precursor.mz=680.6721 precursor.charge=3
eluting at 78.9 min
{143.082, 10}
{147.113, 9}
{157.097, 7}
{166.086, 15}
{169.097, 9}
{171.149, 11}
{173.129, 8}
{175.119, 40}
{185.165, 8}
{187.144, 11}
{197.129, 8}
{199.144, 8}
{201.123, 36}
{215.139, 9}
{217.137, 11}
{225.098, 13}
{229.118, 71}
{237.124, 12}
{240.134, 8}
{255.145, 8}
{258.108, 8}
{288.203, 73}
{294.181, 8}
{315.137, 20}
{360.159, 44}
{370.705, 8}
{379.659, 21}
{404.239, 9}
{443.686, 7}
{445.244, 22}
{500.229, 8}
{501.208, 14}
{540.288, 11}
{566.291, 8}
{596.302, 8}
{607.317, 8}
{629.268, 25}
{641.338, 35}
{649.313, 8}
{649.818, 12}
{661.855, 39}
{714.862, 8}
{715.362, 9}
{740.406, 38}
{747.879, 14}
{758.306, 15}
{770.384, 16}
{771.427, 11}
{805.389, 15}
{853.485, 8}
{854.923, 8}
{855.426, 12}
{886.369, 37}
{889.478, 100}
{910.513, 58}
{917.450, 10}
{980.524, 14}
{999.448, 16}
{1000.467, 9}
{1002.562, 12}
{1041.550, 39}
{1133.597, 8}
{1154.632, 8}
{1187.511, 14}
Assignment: HSEFQEQLMGIVTHDIR (prob. 0.99)
Elemental formula: C88H138N26O28S; Theoretical neutral mass: 2038.9895 Da; Cleavages seen: 13 of 16; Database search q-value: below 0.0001; Protein match: histidine kinase (todK, Q1CX03); Taxon: Myxococcus xanthus; Neutral mass: 2038.994 Da
Peak identities:
* 173.13 = VT-CO internal
* 175.12 = y1
* 201.12 = VT internal
* 225.10 = b2
* 229.12 = DI internal
* 258.11 = QE internal
* 288.20 = y2
* 315.14 = b5^2+
* 370.71 = y6^2+
* 379.66 = b6^2+
* 443.69 = b7^2+
* 500.23 = b8^2+
* 501.21 = b4
* 540.29 = y4
* 629.27 = b5
* 641.34 = y5
* 740.41 = y6
* 758.31 = b6
* 853.49 = y7
* 886.37 = b7
* 910.51 = y8
* 999.45 = b8
* 1041.55 = y9
* 1154.63 = y10
* 1187.51 = b10

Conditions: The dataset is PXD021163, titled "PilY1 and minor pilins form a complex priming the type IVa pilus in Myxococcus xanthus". The sample analysed here came from Myxococcus xanthus DK 1622. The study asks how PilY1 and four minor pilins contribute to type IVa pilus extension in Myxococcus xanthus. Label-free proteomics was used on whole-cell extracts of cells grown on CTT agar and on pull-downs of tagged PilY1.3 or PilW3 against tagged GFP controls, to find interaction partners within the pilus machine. Conditions of this sample: strain: DK1622 derivative. Digest: trypsin. For these measurements the instrument was Q Exactive.